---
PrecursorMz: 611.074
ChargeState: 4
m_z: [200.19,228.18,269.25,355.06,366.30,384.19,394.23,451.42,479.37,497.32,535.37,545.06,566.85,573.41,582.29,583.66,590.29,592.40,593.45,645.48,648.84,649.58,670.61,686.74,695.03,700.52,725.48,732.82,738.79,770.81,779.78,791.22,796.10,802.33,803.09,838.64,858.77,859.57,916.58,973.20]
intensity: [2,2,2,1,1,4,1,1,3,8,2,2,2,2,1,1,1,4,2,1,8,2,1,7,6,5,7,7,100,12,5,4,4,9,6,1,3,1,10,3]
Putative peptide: NIDGSK(+8.01)DISDVTK(+8.01)DVIDILDHL (almost certain)
Modified residues: a heavy SILAC label on K6 and a heavy SILAC label on K13; Calculated mass: 2440.2668 Da; Protein: Adenylate kinase (adk, P65201); Taxon: Staphylococcus aureus; Order not shown by the fragments: N1-I2, G4-I8, S9-D10, V11-V15, D20-L22
Fragment matches: y20+++ at 738.79, b21+++ or y21-H2O+++ at 770.81, b17++ at 916.58, b15++ at 802.33, y4+ at 497.32, y6+ at 725.48, y12++ at 695.03, y19+++ at 700.52, y5-H2O+ at 592.40, y3+ at 384.19, y14++ at 796.10, y4-H2O+ at 479.37, b18++ at 973.20, a2+ at 200.19, y5-H2O+ iso1 at 593.45

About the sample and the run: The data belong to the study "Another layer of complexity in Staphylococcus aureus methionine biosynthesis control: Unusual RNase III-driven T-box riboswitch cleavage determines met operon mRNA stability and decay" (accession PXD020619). Taxonomy: Staphylococcus aureus subsp. aureus str. Newman. Sample details: strain: Newman; material: cells; medium: chemically defined medium without methionine; treatment: methionine addition after methionine deprivation; dose: 10 mM methionine. Enzymatic digestion was performed using trypsin. Fragments were measured at unit resolution, so match them within 0.5 m/z.